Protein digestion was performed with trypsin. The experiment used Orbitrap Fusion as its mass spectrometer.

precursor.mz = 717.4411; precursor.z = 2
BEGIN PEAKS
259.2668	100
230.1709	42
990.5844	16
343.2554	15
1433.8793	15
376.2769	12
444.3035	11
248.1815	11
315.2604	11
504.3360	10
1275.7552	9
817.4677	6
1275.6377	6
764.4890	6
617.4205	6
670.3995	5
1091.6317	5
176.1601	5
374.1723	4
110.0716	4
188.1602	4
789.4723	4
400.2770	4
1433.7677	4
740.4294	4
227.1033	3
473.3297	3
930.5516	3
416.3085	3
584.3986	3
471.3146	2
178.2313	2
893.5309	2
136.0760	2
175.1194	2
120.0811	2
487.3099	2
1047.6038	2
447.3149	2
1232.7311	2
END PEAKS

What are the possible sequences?
[TMT6plex]-LTPEFIQK[TMT6plex]
Confidence: 0.99

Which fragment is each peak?
230.1709 -> whole tag; 990.5844 -> y6; 343.2554 -> b1; 1433.8793 -> precursor; 376.2769 -> y1; 444.3035 -> b2; 315.2604 -> a1; 504.3360 -> y2; 817.4677 -> b5; 764.4890 -> y4; 617.4205 -> y3; 670.3995 -> b4; 1091.6317 -> y7; 374.1723 -> internal PEF; 789.4723 -> a5; 930.5516 -> b6; 416.3085 -> a2; 893.5309 -> y5; 120.0811 -> imm. F; 487.3099 -> y2-NH3

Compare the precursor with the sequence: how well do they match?
Using the theoretical m/z of 717.4420, one obtains an error of -1.3 ppm.

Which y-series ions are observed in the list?
y1, y2, y3, y4, y5, y6 and y7.